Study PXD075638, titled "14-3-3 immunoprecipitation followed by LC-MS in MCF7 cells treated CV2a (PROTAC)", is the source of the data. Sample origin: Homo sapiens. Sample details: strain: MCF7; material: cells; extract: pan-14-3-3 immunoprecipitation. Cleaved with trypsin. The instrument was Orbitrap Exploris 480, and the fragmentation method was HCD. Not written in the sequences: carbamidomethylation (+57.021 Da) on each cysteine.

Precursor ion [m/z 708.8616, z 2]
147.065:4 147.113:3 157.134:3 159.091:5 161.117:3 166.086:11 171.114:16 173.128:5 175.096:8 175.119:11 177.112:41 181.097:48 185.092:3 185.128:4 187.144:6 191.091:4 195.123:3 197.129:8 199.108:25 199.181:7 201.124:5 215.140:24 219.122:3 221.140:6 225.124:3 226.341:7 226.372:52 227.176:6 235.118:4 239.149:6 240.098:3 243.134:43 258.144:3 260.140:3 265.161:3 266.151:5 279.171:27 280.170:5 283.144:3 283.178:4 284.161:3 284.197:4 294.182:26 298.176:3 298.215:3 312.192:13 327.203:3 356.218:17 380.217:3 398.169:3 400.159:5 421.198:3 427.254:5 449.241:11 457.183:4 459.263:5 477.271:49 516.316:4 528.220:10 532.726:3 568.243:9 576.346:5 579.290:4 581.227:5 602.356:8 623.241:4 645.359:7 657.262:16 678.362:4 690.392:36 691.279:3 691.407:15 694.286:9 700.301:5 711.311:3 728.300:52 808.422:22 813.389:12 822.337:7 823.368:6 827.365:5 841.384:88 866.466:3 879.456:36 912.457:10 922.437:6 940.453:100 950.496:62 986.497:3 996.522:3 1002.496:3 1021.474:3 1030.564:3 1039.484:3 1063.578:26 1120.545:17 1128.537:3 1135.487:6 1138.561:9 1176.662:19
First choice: FDHGAEAIVPTLF (almost certain, 99%)
Modifications: none
Bonds covered: 10 of 12
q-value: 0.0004
Source protein: CLIP-associating protein 2 (CLASP2, O75122)
Taxon: Homo sapiens
Measured neutral mass: 1415.709 Da
Cleavage: one end was not made by the enzyme
Order not fixed by the main ion series: F1-H3
Matched peaks: 166.086 is y1; 279.171 is y2; 284.197 is internal-AIV; 294.182 is internal-PTL-H2O; 298.176 is internal-VPT; 312.192 is internal-PTL; 380.217 is y3; 400.159 is b3; 421.198 is b8++; 457.183 is b4; 459.263 is y4-H2O; 477.271 is y4; 528.220 is b5; 576.346 is y5; 657.262 is b6; 700.301 is a7; 728.300 is b7; 813.389 is a8; 823.368 is b8-H2O; 841.384 is b8; 912.457 is a9; 922.437 is b9-H2O; 940.453 is b9; 1120.545 is b11-H2O; 1138.561 is b11